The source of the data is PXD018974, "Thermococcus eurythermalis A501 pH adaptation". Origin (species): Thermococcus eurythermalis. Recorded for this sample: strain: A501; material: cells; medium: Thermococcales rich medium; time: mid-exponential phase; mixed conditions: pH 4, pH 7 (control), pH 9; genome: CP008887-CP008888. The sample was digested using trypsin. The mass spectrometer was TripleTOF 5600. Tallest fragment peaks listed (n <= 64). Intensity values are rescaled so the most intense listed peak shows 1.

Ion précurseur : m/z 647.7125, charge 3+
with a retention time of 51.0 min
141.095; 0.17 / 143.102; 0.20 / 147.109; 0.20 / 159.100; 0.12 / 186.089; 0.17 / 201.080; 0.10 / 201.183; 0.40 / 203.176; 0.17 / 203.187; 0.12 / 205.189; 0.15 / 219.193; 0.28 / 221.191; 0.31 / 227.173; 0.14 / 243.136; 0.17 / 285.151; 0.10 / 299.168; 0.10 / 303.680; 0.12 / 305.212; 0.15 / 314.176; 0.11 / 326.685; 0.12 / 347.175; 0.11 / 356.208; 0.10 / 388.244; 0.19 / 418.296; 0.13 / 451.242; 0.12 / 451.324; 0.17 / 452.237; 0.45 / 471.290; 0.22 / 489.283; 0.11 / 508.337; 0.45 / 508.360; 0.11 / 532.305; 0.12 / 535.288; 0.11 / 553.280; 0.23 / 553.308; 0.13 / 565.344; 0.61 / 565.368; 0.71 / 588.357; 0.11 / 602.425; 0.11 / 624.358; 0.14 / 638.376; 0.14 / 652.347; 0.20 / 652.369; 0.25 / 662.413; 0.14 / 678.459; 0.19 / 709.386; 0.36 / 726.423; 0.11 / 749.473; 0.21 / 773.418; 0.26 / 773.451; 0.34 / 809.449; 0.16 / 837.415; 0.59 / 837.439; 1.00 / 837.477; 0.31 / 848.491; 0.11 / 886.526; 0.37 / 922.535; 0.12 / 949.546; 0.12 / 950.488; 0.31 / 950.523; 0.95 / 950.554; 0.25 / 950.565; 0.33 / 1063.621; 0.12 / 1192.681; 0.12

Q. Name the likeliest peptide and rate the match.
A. [+304.2054]-M[+15.9949]TVGQLIEAIGGK[+304.2054] (prob. 0.99)

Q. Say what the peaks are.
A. 299.168 -> int GQL, 305.212 -> whole tag, 314.176 -> int IEA, 451.324 -> y1, 452.237 -> b1, 508.337 -> y2, 535.288 -> b2-H2O, 553.308 -> b2, 565.368 -> y3, 624.358 -> a3, 652.369 -> b3, 678.459 -> y4, 709.386 -> b4, 749.473 -> y5, 773.451 -> b5-CH4SO, 809.449 -> a5, 837.439 -> b5, 886.526 -> b6-CH4SO, 922.535 -> a6, 950.523 -> b6, 1063.621 -> b7, 1192.681 -> b8

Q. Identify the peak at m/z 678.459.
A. What appears at m/z 678.459 is y4, namely the last 4 residues (IGGK), charge 1+.

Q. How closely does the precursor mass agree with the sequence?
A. Calculated m/z: 647.7148; error: -3.6 ppm.